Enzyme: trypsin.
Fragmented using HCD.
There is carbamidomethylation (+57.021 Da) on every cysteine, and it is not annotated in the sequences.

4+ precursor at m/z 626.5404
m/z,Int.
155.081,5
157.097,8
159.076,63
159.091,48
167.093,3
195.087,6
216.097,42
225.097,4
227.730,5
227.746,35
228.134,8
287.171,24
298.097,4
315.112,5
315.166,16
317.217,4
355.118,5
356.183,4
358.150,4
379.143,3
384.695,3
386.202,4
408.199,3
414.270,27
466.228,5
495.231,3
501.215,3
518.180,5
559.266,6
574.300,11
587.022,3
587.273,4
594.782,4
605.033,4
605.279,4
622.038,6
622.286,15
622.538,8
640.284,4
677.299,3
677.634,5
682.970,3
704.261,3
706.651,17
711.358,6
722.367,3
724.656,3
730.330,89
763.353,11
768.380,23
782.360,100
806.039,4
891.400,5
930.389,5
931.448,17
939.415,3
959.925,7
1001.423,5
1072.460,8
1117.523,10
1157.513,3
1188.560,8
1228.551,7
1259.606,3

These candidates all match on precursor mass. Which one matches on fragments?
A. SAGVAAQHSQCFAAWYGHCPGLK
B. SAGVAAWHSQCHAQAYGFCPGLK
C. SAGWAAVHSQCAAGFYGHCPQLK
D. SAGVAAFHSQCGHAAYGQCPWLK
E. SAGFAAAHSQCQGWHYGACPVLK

A, namely SAGVAAQHSQCFAAWYGHCPGLK.

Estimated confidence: secure, 99%
Annotated peaks: internal PG at 155.081 | internal GV at 157.097 | b2 at 159.076 | imm(W) at 159.091 | internal GH-CO at 167.093 | internal GH at 195.087 | b3 at 216.097 | internal HS at 225.097 | internal AGV at 228.134 | a4 at 287.171 | internal HC at 298.097 | internal CPG at 315.112 | b4 at 315.166 | y3 at 317.217 | internal GHC at 355.118 | y6^2 at 356.183 | internal YGH at 358.150 | internal CFA at 379.143 | y7^2 at 384.695 | b5 at 386.202 | internal AAQH at 408.199 | y4 at 414.270 | y8^2 at 466.228 | internal YGHC at 518.180 | y9^2 at 559.266 | y5 at 574.300 | y21^4 at 587.022 | y21^4 isotope at 587.273 | y10^2 at 594.782 | precursor-H2O^4 at 622.038 | precursor-NH3^4 at 622.286 | precursor-NH3^4 isotope at 622.538 | y16^3 at 640.284 | y17^3 at 682.970 | y18^3 at 706.651 | y6 at 711.358 | y19^3 at 730.330 | y20^3 at 763.353 | y7 at 768.380 | y21^3 at 782.360 | y22^3 at 806.039 | y15^2 at 891.400 | y8 at 931.448 | y16^2 at 959.925 | y9 at 1117.523 | y10 at 1188.560 | y11 at 1259.606